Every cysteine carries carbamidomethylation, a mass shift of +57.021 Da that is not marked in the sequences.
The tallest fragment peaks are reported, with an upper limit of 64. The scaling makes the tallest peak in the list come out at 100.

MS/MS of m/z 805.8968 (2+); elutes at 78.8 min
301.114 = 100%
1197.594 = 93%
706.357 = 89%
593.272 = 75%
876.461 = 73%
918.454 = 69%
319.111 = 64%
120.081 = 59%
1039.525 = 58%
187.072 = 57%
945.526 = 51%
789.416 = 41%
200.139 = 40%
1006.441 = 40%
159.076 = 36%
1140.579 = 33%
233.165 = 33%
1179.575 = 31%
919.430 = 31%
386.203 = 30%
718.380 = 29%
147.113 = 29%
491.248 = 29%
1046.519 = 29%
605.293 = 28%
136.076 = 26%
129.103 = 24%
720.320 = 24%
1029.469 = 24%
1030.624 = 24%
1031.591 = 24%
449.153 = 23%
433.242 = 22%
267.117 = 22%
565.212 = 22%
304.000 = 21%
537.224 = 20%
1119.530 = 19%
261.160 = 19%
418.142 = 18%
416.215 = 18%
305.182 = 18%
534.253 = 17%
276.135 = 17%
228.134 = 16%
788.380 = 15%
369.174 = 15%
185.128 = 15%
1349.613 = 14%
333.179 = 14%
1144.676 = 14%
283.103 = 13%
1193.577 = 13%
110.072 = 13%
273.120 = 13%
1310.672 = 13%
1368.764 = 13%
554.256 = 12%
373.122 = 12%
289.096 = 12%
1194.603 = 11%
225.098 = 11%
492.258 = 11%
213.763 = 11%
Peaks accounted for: 147.113 y_1, 305.182 y_3, 433.242 y_4, 593.272 y_5, 706.357 y_6, 876.461 y_8, 1039.525 y_9, 1140.579 y_10, 1197.594 y_11, 1310.672 y_12, 187.072 b_2, 301.114 b_3, 129.103 y_1-H2O, 200.139 y_2-H2O, 416.215 y_4-NH3, 1179.575 y_11-H2O, 283.103 b_3-H2O, 554.256 b_6-H2O, 159.076 a_2, 273.120 a_3, 228.134 int. NL, 289.096 int. CQ, 386.203 int. NLGT, 136.076 imm. Y
Likeliest peptide: GENLGTYAVLCQSAK
Match confidence: very strong
Modifications: only the fixed ones | Elemental formula: C68H111N19O24S | Calculated monoisotopic mass: 1609.7770 Da | Bonds covered: 11 of 14 | Protein: 2,3,4,5-tetrahydropyridine-2,6-dicarboxylate N-succinyltransferase (dapD, A0AAI8MPJ1) | Position in protein: 51-65 | Taxon: Helicobacter cinaedi | Measured neutral mass: 1609.779 Da

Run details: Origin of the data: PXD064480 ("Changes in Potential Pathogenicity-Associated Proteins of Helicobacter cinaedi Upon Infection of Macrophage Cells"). Sample origin: Helicobacter cinaedi CCUG 18818 = ATCC BAA-847. Conditions of this sample: strain: ATCC BAA-847. The sample was digested using trypsin. Instrument = Q Exactive HF.